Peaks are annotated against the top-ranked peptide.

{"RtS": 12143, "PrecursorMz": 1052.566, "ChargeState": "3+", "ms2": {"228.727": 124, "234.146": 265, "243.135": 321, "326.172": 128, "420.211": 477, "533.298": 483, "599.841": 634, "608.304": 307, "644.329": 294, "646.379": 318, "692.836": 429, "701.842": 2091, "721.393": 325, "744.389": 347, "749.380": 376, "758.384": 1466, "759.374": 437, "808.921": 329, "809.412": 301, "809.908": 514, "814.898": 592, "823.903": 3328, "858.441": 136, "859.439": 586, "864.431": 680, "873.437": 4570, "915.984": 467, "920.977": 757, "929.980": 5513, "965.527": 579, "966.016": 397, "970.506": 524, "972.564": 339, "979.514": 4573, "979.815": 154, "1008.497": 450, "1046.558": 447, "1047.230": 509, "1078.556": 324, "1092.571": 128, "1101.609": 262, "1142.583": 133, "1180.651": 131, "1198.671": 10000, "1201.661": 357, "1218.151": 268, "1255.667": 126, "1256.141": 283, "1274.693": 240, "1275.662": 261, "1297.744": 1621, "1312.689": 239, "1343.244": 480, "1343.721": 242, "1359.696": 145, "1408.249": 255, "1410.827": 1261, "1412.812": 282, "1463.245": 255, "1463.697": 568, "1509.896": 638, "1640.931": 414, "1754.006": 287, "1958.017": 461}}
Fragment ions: 234.146 is y(2) +SK | 420.211 is y(4) +GE | 533.298 is y(5) +L | 646.379 is y(6) +L | 972.564 is y(9) +VNL | 1101.609 is y(10) +E | 1198.671 is y(11) +P | 599.841 is y(11)++ | 1297.744 is y(12) +V | 1410.827 is y(13) +L | 1509.896 is y(14) +V | 1640.931 is y(15) +M | 1754.006 is y(16) +I | 1218.151 is y(22)++ | 1274.693 is y(23)++ +L | 1343.244 is y(24)++ +H | 243.135 is b(2) +EI | 608.304 is b(5) +VEH | 721.393 is b(6) +L | 644.329 is b(11)++ | 701.842 is b(12)++ +D | 758.384 is b(13)++ +I | 823.903 is b(14)++ +M | 873.437 is b(15)++ +V | 929.980 is b(16)++ +L | 1958.017 is b(17) +V | 979.514 is b(17)++ | 1092.571 is b(19)++ +PE | 1255.667 is b(22)++ +VNL | 1180.651 is y(11)-H2O | 692.836 is b(12)-H2O++ | 749.380 is b(13)-H2O++ | 814.898 is b(14)-H2O++ | 864.431 is b(15)-H2O++ | 920.977 is b(16)-H2O++ | 970.506 is b(17)-H2O++ | 1046.558 is p-H2O+++ | 326.172 is internal VPE
Candidate: EIVEHLSERGHDIMVLVPEVNLLLGESK
Match confidence: confident, 98%
Alternatives: nothing close
PTMs: none
Formula: C139H231N37O44S
Theoretical neutral mass: 3154.6696 Da
Share of listed intensity explained: 84%
Bonds covered: 17 of 27
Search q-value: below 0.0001

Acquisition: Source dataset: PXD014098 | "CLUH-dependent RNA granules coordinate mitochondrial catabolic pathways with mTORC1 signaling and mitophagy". Source organism: Mus musculus. Conditions of this sample: material: primary hepatocytes; genotype: liver-specific Cluh knockout. Peptides were generated by digestion with trypsin. MS/MS on Q Exactive, fragmentation by HCD.